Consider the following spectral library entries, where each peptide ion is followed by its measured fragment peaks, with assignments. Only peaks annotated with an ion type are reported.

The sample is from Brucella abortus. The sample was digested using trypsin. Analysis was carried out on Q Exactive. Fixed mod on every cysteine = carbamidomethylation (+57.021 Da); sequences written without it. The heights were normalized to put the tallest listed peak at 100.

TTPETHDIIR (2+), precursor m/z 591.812
[
158.093   6.24 <y1-NH3+>
175.118   59.57 <y1+>
227.103   18.99 <PE internal>
288.203   27.35 <y2+>
328.152   5.26 <TPE internal>
368.709   5.45 <y6-H2O++>
377.715   16.86 <y6++>
401.289   14.72 <y3+>
481.757   15.18 <y8-H2O++>
490.763   100.00 <y8++>
516.318   16.46 <y4+>
541.289   5.58 <y9++>
653.372   23.05 <y5+>
754.425   52.90 <y6+>
883.459   23.15 <y7+>
980.518   91.29 <y8+>
]
Confidence: 0.99

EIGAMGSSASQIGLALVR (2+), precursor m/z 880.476
[
175.119   17.57 <y1+>
215.139   26.52 <a2+>
225.123   17.72 <b2-H2O+>
274.189   4.39 <y2+>
282.146   20.48 <b3-H2O+>
300.156   17.05 <b3+>
343.197   5.06 <a4+>
353.181   35.06 <b4-H2O+>
371.191   6.45 <b4+>
387.273   12.99 <y3+>
458.309   15.40 <y4+>
484.223   5.36 <b5-H2O+>
541.243   4.78 <b6-H2O+>
628.416   41.64 <y6+>
741.500   24.63 <y7+>
869.554   12.66 <y8+>
871.962   4.30 <p-NH3++>
956.591   42.59 <y9+>
1027.627   32.09 <y10+>
1114.660   40.15 <y11+>
1201.699   38.61 <y12+>
1258.717   100.00 <y13+>
1389.749   35.77 <y14+>
1517.803   17.95 <y16+>
]
Confidence: 0.99

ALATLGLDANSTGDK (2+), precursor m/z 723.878
[
129.103   2.62 <y1-H2O+>
157.134   33.50 <a2+>
173.093   9.92 <AT internal>
185.129   42.07 <b2+>
187.145   12.82 <TL-CO internal>
215.140   2.61 <TL internal>
256.166   17.11 <b3+>
268.166   15.38 <LAT-H2O internal>
286.177   3.90 <LAT internal>
339.203   21.00 <b4-H2O+>
357.215   16.58 <b4+>
420.210   4.81 <y4+>
452.288   8.85 <b5-H2O+>
507.241   11.99 <y5+>
621.287   11.20 <y6+>
692.323   26.56 <y7+>
807.352   30.93 <y8+>
920.430   18.80 <y9+>
959.449   4.23 <y10-H2O+>
960.426   2.82 <y10-NH3+>
977.455   100.00 <y10+>
1090.536   32.74 <y11+>
1191.586   19.74 <y12+>
1244.606   3.17 <y13-H2O+>
1262.613   13.13 <y13+>
]
Confidence: 0.99